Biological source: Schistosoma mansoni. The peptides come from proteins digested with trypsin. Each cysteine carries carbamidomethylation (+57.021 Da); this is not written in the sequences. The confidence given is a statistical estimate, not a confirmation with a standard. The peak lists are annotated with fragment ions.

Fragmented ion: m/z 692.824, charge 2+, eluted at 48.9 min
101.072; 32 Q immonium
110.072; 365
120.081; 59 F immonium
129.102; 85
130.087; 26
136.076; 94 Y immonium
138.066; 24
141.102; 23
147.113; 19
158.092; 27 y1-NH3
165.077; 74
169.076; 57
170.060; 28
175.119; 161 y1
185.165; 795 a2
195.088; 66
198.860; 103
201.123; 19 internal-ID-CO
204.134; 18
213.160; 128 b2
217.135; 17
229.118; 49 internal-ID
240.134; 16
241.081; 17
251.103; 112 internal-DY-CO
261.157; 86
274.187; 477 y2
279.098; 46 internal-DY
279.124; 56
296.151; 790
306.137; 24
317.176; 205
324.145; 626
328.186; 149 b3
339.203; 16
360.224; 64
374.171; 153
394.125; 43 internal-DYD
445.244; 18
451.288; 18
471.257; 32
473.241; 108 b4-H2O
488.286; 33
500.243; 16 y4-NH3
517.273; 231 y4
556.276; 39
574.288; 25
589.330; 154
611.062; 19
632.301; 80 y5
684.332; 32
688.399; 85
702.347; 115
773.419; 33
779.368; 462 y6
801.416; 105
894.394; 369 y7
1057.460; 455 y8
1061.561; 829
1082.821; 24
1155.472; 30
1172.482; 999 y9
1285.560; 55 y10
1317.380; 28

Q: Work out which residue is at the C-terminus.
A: R, arginine.

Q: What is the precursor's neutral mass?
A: Take the m/z, subtract 1.00728, multiply what remains by 2, and you get 1383.633 Da.

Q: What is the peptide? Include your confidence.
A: VIDYDFDQDVR [confident, 99%]
Another precursor seems to contribute: HWPFEVTQVGGK, charge 2, m/z 692.85; its peaks: y1 147.113, y2 204.134, y3 261.157, b2 324.145, y4 360.224, y5 488.286, y6 589.330, y7 688.399, y10 1061.561